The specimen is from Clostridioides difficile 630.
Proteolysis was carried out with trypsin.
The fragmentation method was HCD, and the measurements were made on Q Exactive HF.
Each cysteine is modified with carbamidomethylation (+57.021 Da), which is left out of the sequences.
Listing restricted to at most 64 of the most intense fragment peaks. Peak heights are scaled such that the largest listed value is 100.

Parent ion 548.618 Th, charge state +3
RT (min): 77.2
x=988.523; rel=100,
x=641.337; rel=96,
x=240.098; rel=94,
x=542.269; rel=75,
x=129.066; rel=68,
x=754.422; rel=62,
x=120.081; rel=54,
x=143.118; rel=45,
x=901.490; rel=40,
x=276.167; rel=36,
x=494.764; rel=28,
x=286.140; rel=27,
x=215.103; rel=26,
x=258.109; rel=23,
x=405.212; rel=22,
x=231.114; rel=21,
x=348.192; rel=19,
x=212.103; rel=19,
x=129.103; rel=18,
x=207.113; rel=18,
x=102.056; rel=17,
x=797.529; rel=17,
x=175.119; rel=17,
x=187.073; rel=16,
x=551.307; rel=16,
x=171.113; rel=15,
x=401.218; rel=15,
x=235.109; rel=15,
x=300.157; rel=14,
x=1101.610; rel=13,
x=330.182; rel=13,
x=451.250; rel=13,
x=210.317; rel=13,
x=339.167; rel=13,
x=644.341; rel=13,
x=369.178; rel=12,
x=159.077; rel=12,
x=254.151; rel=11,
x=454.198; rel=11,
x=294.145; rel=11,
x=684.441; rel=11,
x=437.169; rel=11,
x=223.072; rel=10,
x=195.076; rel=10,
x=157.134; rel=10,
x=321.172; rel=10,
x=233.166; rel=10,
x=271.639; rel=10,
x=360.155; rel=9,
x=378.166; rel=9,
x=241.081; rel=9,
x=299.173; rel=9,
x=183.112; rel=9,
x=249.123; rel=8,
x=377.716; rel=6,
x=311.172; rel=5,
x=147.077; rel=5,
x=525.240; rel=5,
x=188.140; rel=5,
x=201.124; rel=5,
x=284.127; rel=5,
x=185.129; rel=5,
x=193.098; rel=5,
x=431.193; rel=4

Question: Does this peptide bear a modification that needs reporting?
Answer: No, there is none to report.

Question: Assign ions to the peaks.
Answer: [(175.119, "y1"), (276.167, "y2"), (405.212, "y3"), (542.269, "y4"), (271.639, "y4 2+"), (641.337, "y5"), (321.172, "y5 2+"), (754.422, "y6"), (377.716, "y6 2+"), (901.490, "y7"), (451.250, "y7 2+"), (988.523, "y8"), (494.764, "y8 2+"), (1101.610, "y9"), (551.307, "y9 2+"), (644.341, "y11 2+"), (258.109, "b2"), (240.098, "b2-H2O"), (241.081, "b2-NH3"), (339.167, "b3-H2O"), (454.198, "b4-H2O"), (102.056, "a1"), (157.134, "int. AL-CO"), (159.077, "int. DA-CO"), (183.112, "int. LS-H2O"), (185.129, "int. AL"), (187.073, "int. DA"), (201.124, "int. LS"), (207.113, "int. SF-CO"), (215.103, "int. VD"), (235.109, "int. SF"), (286.140, "int. VDA"), (300.157, "int. DAL"), (330.182, "int. LSF-H2O"), (348.192, "int. LSF"), (120.081, "Imm-F")]

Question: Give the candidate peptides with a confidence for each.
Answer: EQVDALSFIVHETR 99%

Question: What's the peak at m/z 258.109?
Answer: The peak at m/z 258.109 comes from b2, that is, the first 2 residues (EQ), charge 1+.

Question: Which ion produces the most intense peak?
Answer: m/z 988.523 is y8: the last 8 residues (SFIVHETR), charge 1+.